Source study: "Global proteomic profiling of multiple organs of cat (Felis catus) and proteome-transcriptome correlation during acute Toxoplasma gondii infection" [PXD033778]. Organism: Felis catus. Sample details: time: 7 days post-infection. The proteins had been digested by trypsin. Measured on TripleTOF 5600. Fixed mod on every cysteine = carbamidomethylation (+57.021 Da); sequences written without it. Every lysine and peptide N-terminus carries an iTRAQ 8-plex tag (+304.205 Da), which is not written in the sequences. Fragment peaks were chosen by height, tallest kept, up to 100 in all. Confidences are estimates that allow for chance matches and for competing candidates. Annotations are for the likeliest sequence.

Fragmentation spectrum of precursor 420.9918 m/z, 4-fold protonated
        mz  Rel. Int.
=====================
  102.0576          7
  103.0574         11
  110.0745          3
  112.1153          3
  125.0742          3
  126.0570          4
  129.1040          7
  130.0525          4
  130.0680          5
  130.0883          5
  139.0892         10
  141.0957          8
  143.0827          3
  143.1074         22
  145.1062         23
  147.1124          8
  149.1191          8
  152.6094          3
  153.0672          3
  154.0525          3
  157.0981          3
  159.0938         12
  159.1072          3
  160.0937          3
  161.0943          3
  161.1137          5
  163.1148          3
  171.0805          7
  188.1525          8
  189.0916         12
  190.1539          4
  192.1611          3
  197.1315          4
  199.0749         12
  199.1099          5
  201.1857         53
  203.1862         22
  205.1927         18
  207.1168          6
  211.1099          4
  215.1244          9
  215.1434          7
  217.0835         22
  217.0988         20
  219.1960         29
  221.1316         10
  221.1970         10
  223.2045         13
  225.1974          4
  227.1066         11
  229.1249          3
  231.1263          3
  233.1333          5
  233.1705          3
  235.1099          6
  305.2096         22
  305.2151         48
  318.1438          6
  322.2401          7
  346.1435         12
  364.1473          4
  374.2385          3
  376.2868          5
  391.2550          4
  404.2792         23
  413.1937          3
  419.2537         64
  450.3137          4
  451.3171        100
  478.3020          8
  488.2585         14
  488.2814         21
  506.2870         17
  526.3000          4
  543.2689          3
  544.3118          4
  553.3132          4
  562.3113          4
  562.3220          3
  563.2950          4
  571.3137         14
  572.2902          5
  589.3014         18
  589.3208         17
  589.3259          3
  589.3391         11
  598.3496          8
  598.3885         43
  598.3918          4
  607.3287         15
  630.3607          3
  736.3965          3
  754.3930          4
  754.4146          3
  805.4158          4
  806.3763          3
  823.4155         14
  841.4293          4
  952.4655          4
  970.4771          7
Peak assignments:
- 451.3171: y1 +K
- 598.3885: y2 +F
- 419.2537: b1 +N
- 506.2870: b2 +S
- 607.3287: b3 +T
- 754.3930: b4 +F
- 841.4293: b5 +S
- 970.4771: b6 +E
- 488.2814: b2-H2O
- 589.3259: b3-H2O
- 736.3965: b4-H2O
- 823.4155: b5-H2O
- 952.4655: b6-H2O
- 391.2550: a1
- 364.1473: internal-FSE
- 305.2096: cleaved tag
Peptide call: NSTFSEIFK
Probability: 90%
Chemical formula: C63[13C]14H121N17[15N]2O22
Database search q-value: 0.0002
From protein: Transketolase (TKT, A0ABI7YVR3)
Residues: 407-415
Neutral mass: 1679.938 Da
Residues the ladder does not order: none